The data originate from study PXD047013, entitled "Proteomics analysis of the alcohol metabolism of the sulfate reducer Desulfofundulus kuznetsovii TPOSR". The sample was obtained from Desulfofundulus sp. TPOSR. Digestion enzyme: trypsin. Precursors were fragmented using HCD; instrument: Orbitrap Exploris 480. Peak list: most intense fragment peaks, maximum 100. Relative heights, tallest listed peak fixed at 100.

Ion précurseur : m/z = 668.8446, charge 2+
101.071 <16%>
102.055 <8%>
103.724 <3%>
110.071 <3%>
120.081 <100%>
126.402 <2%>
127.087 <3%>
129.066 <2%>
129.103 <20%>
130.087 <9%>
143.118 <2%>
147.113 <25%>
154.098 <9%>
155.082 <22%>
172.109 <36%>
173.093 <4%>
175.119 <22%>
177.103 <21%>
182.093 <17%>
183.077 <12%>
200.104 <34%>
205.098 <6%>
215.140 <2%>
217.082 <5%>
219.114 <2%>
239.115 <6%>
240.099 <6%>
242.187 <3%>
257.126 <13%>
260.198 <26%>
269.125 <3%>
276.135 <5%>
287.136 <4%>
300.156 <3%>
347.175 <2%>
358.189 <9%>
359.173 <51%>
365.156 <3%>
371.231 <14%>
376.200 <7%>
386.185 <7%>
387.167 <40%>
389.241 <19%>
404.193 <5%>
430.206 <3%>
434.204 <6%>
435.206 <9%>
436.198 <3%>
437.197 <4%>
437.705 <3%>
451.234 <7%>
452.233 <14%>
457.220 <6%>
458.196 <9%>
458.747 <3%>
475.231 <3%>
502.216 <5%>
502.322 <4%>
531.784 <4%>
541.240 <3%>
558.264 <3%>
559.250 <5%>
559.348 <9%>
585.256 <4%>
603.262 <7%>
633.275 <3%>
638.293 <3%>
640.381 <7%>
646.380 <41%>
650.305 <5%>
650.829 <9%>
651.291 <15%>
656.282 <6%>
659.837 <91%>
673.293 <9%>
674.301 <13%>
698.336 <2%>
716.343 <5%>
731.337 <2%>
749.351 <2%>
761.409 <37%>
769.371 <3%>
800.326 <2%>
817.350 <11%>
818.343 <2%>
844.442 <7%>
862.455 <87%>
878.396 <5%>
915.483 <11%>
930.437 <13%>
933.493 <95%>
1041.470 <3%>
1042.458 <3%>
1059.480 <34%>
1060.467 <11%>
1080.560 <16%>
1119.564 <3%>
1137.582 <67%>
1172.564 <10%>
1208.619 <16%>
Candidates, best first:
1) QAGFATDSGIEIK - 75%
Observed mass: 1335.675 Da
Interpreted peaks:
101.07,a1
102.06,imm(E)
120.08,imm(F)
129.07,int(AG)
129.10,y1-H2O
130.09,y1-NH3
147.11,y1
155.08,int(AT-H2O)
172.11,a2
173.09,int(AT)
177.10,int(GF-CO)
182.09,b2-H2O
183.08,b2-NH3
200.10,b2
205.10,int(GF)
217.08,int(TD)
219.11,int(FA)
239.12,b3-H2O
240.10,b3-NH3
242.19,y2-H2O
257.13,b3
260.20,y2
276.14,int(AGF)
300.16,int(GIE)
347.18,int(AGFA)
371.23,y3-H2O
376.20,a4
386.19,b4-H2O
387.17,b4-NH3
389.24,y3
404.19,b4
457.22,b5-H2O
475.23,b5
502.32,y4
531.78,y10-H2O^2
558.26,b6-H2O
559.25,b6-NH3
559.35,y5
646.38,y6
659.84,parent-H2O^2
673.29,b7-H2O
761.41,y7
817.35,b9-H2O
844.44,y8-H2O
862.46,y8
915.48,y9-H2O
930.44,b10-H2O
933.49,y9
1059.48,b11-H2O
1060.47,b11-NH3
1080.56,y10
1119.56,y11-H2O
1137.58,y11
1172.56,b12-H2O
1208.62,y12